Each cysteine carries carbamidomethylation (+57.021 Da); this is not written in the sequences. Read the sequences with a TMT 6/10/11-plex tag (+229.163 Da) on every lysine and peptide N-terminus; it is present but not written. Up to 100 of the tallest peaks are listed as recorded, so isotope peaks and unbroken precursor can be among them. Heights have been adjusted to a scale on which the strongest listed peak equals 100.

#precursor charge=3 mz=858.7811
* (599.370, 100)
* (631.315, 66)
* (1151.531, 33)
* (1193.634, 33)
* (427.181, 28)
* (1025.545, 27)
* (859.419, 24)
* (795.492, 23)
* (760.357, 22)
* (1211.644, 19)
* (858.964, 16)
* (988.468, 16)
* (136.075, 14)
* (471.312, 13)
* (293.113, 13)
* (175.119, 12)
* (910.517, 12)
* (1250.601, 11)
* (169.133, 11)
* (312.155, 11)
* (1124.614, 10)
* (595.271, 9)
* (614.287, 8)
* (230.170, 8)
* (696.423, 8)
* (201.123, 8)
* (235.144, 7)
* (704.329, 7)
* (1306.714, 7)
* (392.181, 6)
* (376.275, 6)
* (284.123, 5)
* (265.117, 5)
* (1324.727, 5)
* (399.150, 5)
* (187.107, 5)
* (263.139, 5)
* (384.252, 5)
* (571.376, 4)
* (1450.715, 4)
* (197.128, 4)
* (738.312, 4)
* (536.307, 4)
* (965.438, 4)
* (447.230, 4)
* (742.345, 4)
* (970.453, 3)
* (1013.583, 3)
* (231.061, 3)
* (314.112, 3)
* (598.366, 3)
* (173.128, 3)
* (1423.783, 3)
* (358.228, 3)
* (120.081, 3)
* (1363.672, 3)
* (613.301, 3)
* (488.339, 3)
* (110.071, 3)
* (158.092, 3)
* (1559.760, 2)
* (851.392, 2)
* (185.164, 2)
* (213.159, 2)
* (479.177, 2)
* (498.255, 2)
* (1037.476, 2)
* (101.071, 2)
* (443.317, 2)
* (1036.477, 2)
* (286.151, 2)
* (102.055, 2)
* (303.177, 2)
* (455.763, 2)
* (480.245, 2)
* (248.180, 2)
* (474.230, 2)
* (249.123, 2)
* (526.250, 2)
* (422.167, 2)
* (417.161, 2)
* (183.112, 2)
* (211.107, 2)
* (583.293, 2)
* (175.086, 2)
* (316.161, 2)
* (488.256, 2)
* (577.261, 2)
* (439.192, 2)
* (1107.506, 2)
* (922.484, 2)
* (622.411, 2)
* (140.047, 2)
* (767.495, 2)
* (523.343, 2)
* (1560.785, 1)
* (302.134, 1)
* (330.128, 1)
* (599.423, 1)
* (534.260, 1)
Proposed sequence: AGLQPVDDVSIVYEVEPSGSQR
Match confidence: confident
Modifications: only the fixed ones
Elemental formula: C109[13C]4H181N28[15N]O39
Precursor error: +1.5 ppm
Matched intensity: 81%
Backbone bonds with an ion: 18 of 21
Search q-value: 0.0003
Source protein: Isoleucine--tRNA ligase, cytoplasmic (NEMVEDRAFT_v1g168885, A7SCA3)
Location: 988-1009
Order not fixed by the main ion series: A1-G2, E14-V15, G19-S20
Explained peaks: 101.071 [imm(Q)] | 102.055 [imm(E)] | 136.075 [imm(Y)] | 158.092 [y1-NH3] | 169.133 [int PV-CO] | 173.128 [int SI-CO] | 175.119 [y1] | 183.112 [int SI-H2O] | 185.164 [int IV-CO] | 187.107 [int VS] | 197.128 [int PV] | 201.123 [int SI] | 213.159 [int IV] | 230.170 [cleaved tag] | 231.061 [int DD] | 235.144 [int VY-CO] | 263.139 [int VY] | 265.117 [int YE-CO] | 284.123 [int DVS-H2O] | 286.151 [y2-NH3] | 293.113 [int YE] | 302.134 [int DVS] | 303.177 [y2] | 312.155 [int PVD] | 316.161 [y6++] | 330.128 [int VDD] | 358.228 [b2] | 392.181 [int VYE] | 417.161 [int DDVS] | 427.181 [int PVDD] | 443.317 [a3] | 447.230 [y4] | 471.312 [b3] | 526.250 [int PVDDV] | 534.260 [y5] | 571.376 [a4] | 599.370 [b4] | 613.301 [y6-H2O] | 614.287 [y6-NH3] | 631.315 [y6] | 696.423 [b5] | 742.345 [y7-H2O] | 760.357 [y7] | 767.495 [a6] | 795.492 [b6] | 910.517 [b7] | 970.453 [y9-H2O] | 988.468 [y9] | 1025.545 [b8] | 1124.614 [b9] | 1151.531 [y10] | 1193.634 [b10-H2O] | 1211.644 [b10] | 1250.601 [y11] | 1306.714 [b11-H2O] | 1324.727 [b11] | 1363.672 [y12] | 1450.715 [y13]

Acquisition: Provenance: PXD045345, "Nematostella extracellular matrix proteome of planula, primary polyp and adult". The origin of the sample is Nematostella vectensis. Sample conditions: material: decellularized mesoglea (extracellular matrix). Digested with trypsin. The instrument used was Q Exactive.